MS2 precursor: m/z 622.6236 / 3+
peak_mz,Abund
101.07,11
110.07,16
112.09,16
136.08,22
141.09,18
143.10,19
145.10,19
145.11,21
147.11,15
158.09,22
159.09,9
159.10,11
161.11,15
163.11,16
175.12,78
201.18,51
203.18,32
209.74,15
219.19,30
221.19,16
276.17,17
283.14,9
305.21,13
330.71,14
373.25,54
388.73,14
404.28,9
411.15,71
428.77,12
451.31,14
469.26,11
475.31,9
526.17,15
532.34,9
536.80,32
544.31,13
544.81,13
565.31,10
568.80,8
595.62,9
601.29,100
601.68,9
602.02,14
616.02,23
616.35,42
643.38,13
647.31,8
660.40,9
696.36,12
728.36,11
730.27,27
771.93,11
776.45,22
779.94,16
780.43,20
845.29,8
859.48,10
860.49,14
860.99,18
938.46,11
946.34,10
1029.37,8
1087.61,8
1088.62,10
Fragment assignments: immonium Q 101.07 | immonium R-NH3 112.09 | y1-NH3 158.09 | y1 175.12 | tag ion 305.21 | b3++ 330.71 | y3 411.15 | y4 526.17 | b7++ 568.80 | parent-CH4SO+++ 601.29 | b3-NH3 643.38 | b3 660.40 | b10++ 728.36 | y6 730.27 | y7 845.29 | y8 946.34 | y9-CH4SO 1029.37
Candidate: [iTRAQ8plex]-RAQIM[Oxidation]TDGFN[Deamidated]SC[Methylthio]R
Reliability: firm
Modifications: an iTRAQ 8-plex tag on the N-terminus, oxidation on M5, deamidation on N10 and methylthio (MMTS) blocking on C12 | Elemental formula: C68[13C]7H124N23[15N]O25S3 | Theoretical neutral mass: 1864.8537 Da | Precursor mass error: -2.5 ppm | Matched intensity: 35%

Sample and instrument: Sample from Triticum aestivum. Recorded for this sample: strain: near-isogenic line pair qDSI.4B.1-8; material: flag leaf; time: 7 days after anthesis; fraction: 8. The digestion used trypsin. MS instrument: Q Exactive HF.